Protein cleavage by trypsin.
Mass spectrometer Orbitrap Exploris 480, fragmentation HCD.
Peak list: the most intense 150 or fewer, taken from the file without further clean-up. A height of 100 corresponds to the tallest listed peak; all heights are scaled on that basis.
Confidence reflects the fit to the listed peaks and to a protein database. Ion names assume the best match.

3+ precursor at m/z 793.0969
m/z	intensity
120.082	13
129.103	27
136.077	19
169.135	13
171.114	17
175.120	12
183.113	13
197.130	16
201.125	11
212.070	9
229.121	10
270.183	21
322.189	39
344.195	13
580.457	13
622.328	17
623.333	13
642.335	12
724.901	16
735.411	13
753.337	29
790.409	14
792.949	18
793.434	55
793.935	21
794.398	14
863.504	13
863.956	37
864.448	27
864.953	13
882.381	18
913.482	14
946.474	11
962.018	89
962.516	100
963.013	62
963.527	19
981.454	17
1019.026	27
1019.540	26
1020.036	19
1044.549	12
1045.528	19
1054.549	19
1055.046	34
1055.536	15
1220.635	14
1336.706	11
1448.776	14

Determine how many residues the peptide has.
21 residues in total.

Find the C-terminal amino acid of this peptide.
Arginine, R.

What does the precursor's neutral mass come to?
2376.269 Da. Working: subtract the proton mass 1.00728 from the m/z, then multiply by 3.

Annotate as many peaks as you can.
120.082: imm(F) | 169.135: int PV-CO | 171.114: b2 | 175.120: y1 | 197.130: int PV | 270.183: b3 | 322.189: y2 | 344.195: int PVF | 622.328: y5 | 623.333: y5 isotope | 724.901: y12²⁺ | 735.411: y6 | 790.409: y13²⁺ | 863.504: y7 | 863.956: y14²⁺ | 913.482: y15²⁺ | 962.018: y16²⁺ | 962.516: y16²⁺ isotope | 963.013: y16²⁺ 2nd isotope | 1019.026: y17²⁺ | 1045.528: y18-H2O²⁺ | 1054.549: y18²⁺ | 1055.046: y18²⁺ isotope | 1448.776: y12

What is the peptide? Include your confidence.
LGVANPVFMLDEIDKIGKDFR (confidence 99%)

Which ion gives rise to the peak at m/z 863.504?
m/z 863.504 represents y7, namely the last 7 residues (KIGKDFR), charge 1+.